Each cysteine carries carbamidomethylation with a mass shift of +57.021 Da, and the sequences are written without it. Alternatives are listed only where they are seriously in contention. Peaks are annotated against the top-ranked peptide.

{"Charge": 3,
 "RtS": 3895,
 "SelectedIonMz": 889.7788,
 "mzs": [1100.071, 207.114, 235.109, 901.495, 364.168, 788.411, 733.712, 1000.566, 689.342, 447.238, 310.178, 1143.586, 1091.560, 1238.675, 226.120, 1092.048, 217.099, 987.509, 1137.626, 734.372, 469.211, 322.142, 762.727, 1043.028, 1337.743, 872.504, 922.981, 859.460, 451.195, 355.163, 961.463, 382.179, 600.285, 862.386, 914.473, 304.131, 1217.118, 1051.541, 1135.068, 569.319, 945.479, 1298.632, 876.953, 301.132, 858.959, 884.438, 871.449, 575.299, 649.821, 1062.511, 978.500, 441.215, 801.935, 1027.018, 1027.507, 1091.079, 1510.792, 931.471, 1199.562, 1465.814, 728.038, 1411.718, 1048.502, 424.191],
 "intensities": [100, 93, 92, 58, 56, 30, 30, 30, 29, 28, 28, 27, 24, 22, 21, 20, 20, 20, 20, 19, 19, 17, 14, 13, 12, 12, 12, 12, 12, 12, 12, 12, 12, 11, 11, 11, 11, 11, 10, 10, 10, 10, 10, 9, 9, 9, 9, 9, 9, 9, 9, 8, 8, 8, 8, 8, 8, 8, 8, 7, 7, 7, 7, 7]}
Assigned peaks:
y18++ 1100.071
a2 207.114
b2 235.109
y7 901.495
b3-H2O 364.168
y6 788.411
y8 1000.566
y5 689.342
y3 447.238
y2 310.178
y19++ 1143.586
y18-NH3++ 1091.560
y10 1238.675
internal-PQ 226.120
b2-H2O 217.099
y16++ 987.509
y9 1137.626
b4 469.211
internal-SFS 322.142
y19+++ 762.727
y17-NH3++ 1043.028
y11 1337.743
y15++ 922.981
y14++ 13C 859.460
internal-PQE 355.163
b3 382.179
y15-NH3++ 914.473
internal-SFS-H2O 304.131
y20++ 1217.118
y17++ 1051.541
y19-NH3++ 1135.068
y9++ 569.319
internal-HY 301.132
y14++ 858.959
y4 575.299
y16-H2O++ 978.500
a4 441.215
y13++ 801.935
y12 1465.814
Putative peptide: FSFSPQEQNHQVTHVIVNQHYK - 99%
Modified residues: none
Molecular formula: C120H175N35O35
Explained intensity: 78%
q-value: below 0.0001
Measured neutral mass: 2666.315 Da
Order not shown by the fragments: F1-S2, Y21-K22

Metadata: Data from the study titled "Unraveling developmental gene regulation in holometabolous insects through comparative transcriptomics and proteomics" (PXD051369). The sample analysed here came from Bombyx mori. Sample conditions: material: whole animal; time: egg, freshly laid (white); stage: egg. Digest: trypsin. Setup: Orbitrap Exploris 480, HCD.